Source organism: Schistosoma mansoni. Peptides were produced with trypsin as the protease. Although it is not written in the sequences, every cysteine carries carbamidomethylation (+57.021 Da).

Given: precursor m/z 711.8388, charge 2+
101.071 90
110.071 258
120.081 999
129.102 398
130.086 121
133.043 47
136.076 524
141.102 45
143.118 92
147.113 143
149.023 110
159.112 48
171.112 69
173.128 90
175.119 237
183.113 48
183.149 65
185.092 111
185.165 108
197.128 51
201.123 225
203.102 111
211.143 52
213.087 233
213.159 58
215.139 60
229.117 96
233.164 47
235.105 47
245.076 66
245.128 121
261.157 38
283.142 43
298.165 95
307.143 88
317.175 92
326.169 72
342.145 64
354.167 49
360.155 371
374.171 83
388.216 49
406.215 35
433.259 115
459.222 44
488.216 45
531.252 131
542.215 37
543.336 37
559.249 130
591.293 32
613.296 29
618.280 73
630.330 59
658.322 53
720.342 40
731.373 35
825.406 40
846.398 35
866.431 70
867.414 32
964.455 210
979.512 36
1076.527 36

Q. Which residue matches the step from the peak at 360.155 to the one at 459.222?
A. Measured gap 99.067 versus residue mass 99.068: a match to valine (V).

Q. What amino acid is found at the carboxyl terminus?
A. Lysine, written K.

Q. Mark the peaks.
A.
  147.113 y1+ +K
  307.143 y2+ +C
  406.215 y3+ +V
  591.293 y5+ +NA
  720.342 y6+ +E
  867.414 y7+ +F
  964.455 y8+ +P
  213.087 b2+ +DP
  360.155 b3+ +F
  459.222 b4+ +V
  129.102 y1-H2O+
  130.086 y1-NH3+
  342.145 b3-H2O+
  185.092 a2+
  374.171 int PFE
  488.216 int PFEN
  559.249 int PFENA
  658.322 int PFENAV
  120.081 immonium F
  133.043 immonium C(cam)

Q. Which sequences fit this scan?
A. DPFVPFENAVCK
Confidence in the match: confident

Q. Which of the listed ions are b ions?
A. b2, b3 and b4.

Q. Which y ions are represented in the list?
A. y1, y2, y3, y5, y6, y7 and y8.

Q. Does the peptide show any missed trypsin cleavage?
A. No missed cleavages.